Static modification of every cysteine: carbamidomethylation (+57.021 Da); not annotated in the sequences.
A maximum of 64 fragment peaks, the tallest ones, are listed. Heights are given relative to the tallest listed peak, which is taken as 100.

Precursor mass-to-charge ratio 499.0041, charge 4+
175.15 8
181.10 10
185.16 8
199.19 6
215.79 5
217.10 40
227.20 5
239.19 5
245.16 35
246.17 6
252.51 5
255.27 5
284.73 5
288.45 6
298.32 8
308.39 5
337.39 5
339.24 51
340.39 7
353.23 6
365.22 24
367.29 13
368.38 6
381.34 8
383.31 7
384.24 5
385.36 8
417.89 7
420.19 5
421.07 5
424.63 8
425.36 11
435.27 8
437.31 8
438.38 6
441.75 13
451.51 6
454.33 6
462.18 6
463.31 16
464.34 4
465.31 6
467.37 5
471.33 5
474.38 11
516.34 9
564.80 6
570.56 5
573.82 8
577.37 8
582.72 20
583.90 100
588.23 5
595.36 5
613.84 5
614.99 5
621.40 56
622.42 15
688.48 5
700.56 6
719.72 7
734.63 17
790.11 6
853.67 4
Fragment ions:
* 474.38 = y4
* 621.40 = y5
* 734.63 = y6
* 790.11 = y13(2+)
* 583.90 = y15(3+)
* 245.16 = b2
* 573.82 = b10(2+)
* 217.10 = a2
* 622.42 = y5+i
Best match: DEGLHTDFACLLFAHLK(+6)
Assignment confidence: near certain, 98%
Precursor mass error: +0.1 ppm; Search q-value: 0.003; From protein: Ribonucleoside-diphosphate reductase small chain 1 (RNR2, P09938); Position in protein: 272-288; Species: Saccharomyces cerevisiae; Observed mass: 1991.987 Da; Order not shown by the fragments: D1-E2, G3-L4, H5-C10, A14-K17

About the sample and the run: Origin (species): Saccharomyces cerevisiae. The study screens for substrates of the yeast ubiquitin ligase Hrt3 (F-box subunit of the SCF complex) by combining SILAC quantitative proteomics with Hrt3 overexpression and knockout. Light- and heavy-labelled cultures are mixed, and ubiquitin conjugates or total lysates are separated by SDS-PAGE into gel slices for LC-MS/MS. Recorded for this sample: material: cells; medium: synthetic complete medium (SILAC light/heavy); time: early logarithmic phase. Cleaved with trypsin. For these measurements the instrument was LTQ Orbitrap Velos and fragmentation was done by CID. Fragments were measured at unit resolution, so match them within 0.5 m/z.